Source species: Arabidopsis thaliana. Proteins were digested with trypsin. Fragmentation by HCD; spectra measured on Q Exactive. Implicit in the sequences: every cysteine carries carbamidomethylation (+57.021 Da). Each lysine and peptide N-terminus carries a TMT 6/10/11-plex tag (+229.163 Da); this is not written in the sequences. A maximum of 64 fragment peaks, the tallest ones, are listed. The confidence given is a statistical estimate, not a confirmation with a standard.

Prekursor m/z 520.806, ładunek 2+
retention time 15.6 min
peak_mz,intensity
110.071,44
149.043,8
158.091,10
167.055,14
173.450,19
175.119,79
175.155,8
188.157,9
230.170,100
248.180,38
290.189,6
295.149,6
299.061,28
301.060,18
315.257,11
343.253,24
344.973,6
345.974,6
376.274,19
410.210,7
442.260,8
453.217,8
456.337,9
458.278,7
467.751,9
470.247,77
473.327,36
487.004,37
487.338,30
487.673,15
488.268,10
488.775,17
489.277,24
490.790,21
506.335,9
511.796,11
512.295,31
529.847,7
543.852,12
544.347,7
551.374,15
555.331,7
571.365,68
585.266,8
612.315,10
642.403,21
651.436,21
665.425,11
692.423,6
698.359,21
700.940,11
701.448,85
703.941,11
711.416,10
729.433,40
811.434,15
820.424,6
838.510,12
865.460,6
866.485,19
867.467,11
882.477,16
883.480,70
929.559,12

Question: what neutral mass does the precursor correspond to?
1039.597 Da. Working: subtract the proton mass 1.00728 from the m/z, then multiply by 2.

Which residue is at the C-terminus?
Arginine, written R.

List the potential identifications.
#1 LLDASHR: 99%

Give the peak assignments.
y1 (175.119); y4 (470.247); y5 (585.266); y6 (698.359); b1 (343.253); b2 (456.337); b3 (571.365); b4 (642.403); b5 (729.433); b6 (866.485); y1-NH3 (158.091); y2-NH3 (295.149); y4-NH3 (453.217); b5-H2O (711.416); a1 (315.257); precursor-H2O^2 (511.796); precursor-NH3^2 (512.295); imm. H (110.071); intact tag (230.170)

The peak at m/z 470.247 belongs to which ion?
The signal at m/z 470.247 corresponds to y4, namely the last 4 residues (ASHR), charge 1+.

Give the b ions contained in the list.
b1, b2, b3, b4, b5 and b6.